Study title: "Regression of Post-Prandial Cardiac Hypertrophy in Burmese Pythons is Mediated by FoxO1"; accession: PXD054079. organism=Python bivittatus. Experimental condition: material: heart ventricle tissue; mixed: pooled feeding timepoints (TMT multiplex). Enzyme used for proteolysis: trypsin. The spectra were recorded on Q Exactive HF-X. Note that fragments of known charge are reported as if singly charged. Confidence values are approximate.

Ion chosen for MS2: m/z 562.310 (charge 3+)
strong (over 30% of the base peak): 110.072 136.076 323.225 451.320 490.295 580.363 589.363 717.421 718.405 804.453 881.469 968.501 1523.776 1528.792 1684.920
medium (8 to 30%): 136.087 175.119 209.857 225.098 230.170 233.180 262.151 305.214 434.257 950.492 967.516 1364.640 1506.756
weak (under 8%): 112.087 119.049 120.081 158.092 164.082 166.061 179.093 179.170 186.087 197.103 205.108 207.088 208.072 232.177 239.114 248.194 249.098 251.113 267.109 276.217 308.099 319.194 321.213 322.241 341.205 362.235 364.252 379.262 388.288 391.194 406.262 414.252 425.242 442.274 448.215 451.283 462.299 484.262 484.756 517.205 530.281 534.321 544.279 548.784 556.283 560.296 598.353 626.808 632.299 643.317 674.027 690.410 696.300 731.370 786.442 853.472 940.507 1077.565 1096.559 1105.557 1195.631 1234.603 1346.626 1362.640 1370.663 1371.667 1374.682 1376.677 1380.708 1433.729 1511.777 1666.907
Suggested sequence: [TMTpro]-GQVEYSHEK[TMTpro]
Estimated confidence: 0.99
Molecular formula: C62[13C]14H119N15[15N]4O23 | Monoisotopic mass: 1683.9077 Da | Share of listed intensity explained: 68% | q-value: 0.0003 | Protein match: Extracellular matrix protein FRAS1 isoform X1 (FRAS1, A0A9F2R008) | Protein's organism: Python bivittatus
Peak annotations: 110.07 H immonium, 136.08 Y immonium, 197.10 SH-CO internal, 207.09 SH-H2O internal, 225.10 SH internal, 239.11 HE-CO internal, 249.10 HE-H2O internal, 267.11 HE internal, 305.21 cleaved tag, 362.24 b1, 451.32 y1, 462.30 a2, 484.26 y5++, 490.30 b2, 517.21 EYSH internal, 544.28 b7-H2O++, 548.78 y6++, 580.36 y2, 589.36 b3, 690.41 a4, 717.42 y3, 718.41 b4, 786.44 y4-H2O, 804.45 y4, 853.47 a5, 881.47 b5, 940.51 a6, 950.49 b6-H2O, 967.52 y5, 968.50 b6, 1077.57 a7, 1096.56 y6, 1105.56 b7, 1195.63 y7, 1234.60 b8, 1684.92 precursor